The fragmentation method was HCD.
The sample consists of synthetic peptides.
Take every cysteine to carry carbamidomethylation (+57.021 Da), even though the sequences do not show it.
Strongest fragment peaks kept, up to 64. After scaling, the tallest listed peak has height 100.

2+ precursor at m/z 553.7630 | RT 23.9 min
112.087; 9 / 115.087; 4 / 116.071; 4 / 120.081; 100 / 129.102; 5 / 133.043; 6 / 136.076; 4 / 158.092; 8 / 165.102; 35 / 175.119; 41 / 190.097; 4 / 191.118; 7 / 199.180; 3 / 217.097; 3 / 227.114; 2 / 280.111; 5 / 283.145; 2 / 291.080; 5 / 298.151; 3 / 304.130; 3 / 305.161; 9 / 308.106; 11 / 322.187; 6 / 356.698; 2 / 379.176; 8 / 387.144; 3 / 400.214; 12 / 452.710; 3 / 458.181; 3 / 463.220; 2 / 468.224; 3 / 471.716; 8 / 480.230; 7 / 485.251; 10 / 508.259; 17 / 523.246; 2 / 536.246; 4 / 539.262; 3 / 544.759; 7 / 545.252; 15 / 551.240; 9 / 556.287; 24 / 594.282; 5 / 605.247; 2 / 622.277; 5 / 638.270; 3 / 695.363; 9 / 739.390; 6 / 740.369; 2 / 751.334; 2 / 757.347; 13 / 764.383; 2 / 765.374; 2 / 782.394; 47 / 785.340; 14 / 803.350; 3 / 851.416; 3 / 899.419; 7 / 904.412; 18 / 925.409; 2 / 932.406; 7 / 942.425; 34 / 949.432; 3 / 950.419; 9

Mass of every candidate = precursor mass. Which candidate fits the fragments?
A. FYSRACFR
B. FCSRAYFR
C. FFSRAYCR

Candidate B. How many b and y ions match? 5 for A, 12 for B and 4 for C.

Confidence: 99%
Assigned peaks: 175.12 [y(1)+] | 322.19 [y(2)+] | 485.25 [y(3)+] | 556.29 [y(4)+] | 356.70 [y(5)++] | 400.21 [y(6)++] | 480.23 [y(7)++] | 308.11 [b(2)+] | 551.24 [b(4)+] | 622.28 [b(5)+] | 785.34 [b(6)+] | 932.41 [b(7)+] | 158.09 [y(1)-NH3+] | 305.16 [y(2)-NH3+] | 468.22 [y(3)-NH3+] | 539.26 [y(4)-NH3+] | 695.36 [y(5)-NH3+] | 782.39 [y(6)-NH3+] | 942.43 [y(7)-NH3+] | 471.72 [y(7)-NH3++] | 605.25 [b(5)-NH3+] | 280.11 [a(2)+] | 523.25 [a(4)+] | 594.28 [a(5)+] | 757.35 [a(6)+] | 904.41 [a(7)+] | 544.76 [prec-H2O++] | 545.25 [prec-NH3++] | 112.09 [R-NH3 immonium] | 120.08 [F immonium] | 133.04 [C(cam) immonium] | 136.08 [Y immonium]